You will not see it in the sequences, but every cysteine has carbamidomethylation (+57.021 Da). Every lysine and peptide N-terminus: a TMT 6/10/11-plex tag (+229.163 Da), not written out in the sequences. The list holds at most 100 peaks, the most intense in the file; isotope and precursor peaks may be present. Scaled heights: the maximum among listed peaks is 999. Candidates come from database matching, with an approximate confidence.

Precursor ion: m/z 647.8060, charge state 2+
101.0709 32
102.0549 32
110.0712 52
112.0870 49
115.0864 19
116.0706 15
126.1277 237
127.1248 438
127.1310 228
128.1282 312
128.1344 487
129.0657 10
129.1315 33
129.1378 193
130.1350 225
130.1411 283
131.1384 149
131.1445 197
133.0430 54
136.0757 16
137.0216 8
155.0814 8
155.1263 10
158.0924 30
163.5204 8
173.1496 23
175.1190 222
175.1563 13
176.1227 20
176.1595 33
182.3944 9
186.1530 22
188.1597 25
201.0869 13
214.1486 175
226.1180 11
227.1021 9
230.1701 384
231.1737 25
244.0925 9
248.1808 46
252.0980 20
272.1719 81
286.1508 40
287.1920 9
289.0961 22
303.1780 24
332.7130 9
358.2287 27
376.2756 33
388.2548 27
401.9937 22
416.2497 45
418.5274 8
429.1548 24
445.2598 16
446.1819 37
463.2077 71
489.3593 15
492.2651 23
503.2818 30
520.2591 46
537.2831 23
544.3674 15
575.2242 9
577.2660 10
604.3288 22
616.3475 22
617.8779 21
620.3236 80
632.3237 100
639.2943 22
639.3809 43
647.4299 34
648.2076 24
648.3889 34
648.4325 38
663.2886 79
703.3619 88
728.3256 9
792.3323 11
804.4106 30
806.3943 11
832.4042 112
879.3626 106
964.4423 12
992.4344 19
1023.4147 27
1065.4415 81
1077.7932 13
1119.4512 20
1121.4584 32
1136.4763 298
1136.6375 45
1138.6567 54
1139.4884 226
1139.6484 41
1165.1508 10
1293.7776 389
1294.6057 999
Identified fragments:
immonium Q: 101.07
immonium E: 102.05
immonium R-NH3: 112.09
tag reporter: 126.13
tag reporter: 127.12
tag reporter: 127.13
tag reporter: 128.13
tag reporter: 128.13
tag reporter: 129.13
tag reporter: 129.14
tag reporter: 130.14
tag reporter: 130.14
tag reporter: 131.14
tag reporter: 131.14
immonium C(cam): 133.04
y1-NH3: 158.09
y1: 175.12
y1 M+1: 176.12
intact tag: 230.17
intact tag M+1: 231.17
y2-NH3: 286.15
y2: 303.18
a1: 388.25
b1: 416.25
y3-NH3: 446.18
y3: 463.21
b2: 503.28
y4-NH3: 575.22
a3: 604.33
b3: 632.32
precursor-NH3^2: 639.29
y5: 663.29
b4: 703.36
y6: 792.33
a5: 804.41
b5: 832.40
y7: 879.36
a6: 964.44
b6: 992.43
precursor: 1294.61
Suggested sequence: WSEAECQR - 0.99
Molecular formula: C51[13C]4H84N15[15N]O18S; Precursor error: -0.0 ppm; Cleavages seen: 7 of 7; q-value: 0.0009; Protein's organism: Homo sapiens; Neutral mass: 1293.597 Da

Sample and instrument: Sample organism: Homo sapiens. Experimental condition: material: esophageal biopsy; multiplexed: Barrett's esophagus, paired adjacent normal and non-Barrett's control biopsies. Proteolysis was carried out with trypsin. Instrument for these spectra: Q Exactive HF-X. Charge deconvolution was applied to those fragments whose charge was readable.